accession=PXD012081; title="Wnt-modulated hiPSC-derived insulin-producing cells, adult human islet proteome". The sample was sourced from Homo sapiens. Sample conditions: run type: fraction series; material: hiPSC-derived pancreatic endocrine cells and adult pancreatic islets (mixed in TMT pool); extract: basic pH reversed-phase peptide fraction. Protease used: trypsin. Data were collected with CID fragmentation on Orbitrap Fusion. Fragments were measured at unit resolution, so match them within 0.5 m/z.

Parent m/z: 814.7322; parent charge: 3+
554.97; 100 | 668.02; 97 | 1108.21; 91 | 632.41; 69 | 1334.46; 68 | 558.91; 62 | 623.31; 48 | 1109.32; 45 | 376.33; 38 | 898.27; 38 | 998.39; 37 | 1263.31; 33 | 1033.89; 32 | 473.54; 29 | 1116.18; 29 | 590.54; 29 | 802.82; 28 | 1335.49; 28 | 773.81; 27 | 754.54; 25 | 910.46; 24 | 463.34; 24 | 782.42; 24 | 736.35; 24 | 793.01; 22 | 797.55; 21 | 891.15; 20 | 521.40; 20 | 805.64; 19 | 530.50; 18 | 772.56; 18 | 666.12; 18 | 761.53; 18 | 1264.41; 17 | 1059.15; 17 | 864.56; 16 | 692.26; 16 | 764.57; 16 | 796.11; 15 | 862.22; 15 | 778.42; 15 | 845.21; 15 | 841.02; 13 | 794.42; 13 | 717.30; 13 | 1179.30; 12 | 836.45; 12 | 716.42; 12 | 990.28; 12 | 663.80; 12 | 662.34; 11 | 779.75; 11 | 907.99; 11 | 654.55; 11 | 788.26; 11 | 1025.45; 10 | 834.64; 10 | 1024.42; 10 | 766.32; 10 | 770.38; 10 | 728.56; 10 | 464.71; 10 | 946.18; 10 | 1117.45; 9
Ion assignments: 376.33 is y1, 463.34 is y2, 623.31 is y3, 898.27 is y6, 1108.21 is y8, 554.97 is y8 2+, 590.54 is y9 2+, 663.80 is y10 2+, 692.26 is y11 2+, 845.21 is b5, 946.18 is b6, 558.91 is b8 2+, 1263.31 is b9, 632.41 is b9 2+, 1334.46 is b10, 668.02 is b10 2+, 716.42 is b11 2+, 910.46 is b15 2+, 990.28 is b16 2+, 1033.89 is b17 2+, 736.35 is y4-H2O, 1109.32 is y8 13C, 1264.41 is b9 13C, 1335.49 is b10 13C
Interpretation: (tmt)-NEPC(cam)DTLGFAPISGMC(cam)SK(tmt)
Assignment confidence: high, 99%
Runners-up: none
Molecular formula: C98[13C]8H170N24[15N]2O33S3 | Calculated monoisotopic mass: 2441.1795 Da | Backbone bonds with an ion: 11 of 17 | Neutral mass: 2441.175 Da | Stretches of unproven order: N1-D5, S13-M15